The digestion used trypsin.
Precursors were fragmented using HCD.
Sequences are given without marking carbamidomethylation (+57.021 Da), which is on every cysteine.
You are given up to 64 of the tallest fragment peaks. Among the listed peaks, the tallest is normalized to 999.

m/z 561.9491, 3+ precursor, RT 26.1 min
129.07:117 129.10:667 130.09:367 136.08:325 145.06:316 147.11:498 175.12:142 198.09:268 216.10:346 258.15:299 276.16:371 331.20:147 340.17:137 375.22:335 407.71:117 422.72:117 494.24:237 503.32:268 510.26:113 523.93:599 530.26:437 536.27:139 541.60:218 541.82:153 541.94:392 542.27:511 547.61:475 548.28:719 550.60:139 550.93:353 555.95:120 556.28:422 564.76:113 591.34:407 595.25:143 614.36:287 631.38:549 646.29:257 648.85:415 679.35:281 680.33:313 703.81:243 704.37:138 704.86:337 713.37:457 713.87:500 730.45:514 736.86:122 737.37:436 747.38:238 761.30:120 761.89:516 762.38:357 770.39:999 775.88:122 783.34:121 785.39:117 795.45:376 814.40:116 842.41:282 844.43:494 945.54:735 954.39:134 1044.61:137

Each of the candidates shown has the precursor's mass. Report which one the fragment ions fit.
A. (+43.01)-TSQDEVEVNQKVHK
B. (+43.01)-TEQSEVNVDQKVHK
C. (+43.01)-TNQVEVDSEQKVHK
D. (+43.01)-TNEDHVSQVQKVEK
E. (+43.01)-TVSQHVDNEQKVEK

The answer is D. Counting the matched b and y ions gives 3 for A, 3 for B, 4 for C, 14 for D and 7 for E.

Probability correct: 99%
Interpreted peaks: y13(2+) (770.39); y8 (945.54); y1-H2O (129.10); y5 (631.38); y13-NH3(2+) (761.89); y6 (730.45); y12(2+)+i (713.87); y1 (147.11); y12(2+) (713.37); precursor-NH3(3+) (556.28); y11(2+) (648.85); y10(2+) (591.34); y2 (276.16); y1-NH3 (130.09); internal-SQ (216.10); y12-NH3(2+) (704.86); y3 (375.22); b1 (145.06); y2-H2O (258.15); y5-NH3 (614.36); internal-SQ-H2O (198.09); y4 (503.32); y12-H2O(2+) (704.37); y9 (1044.61); b8 (954.39); precursor-H2O(3+) (555.95)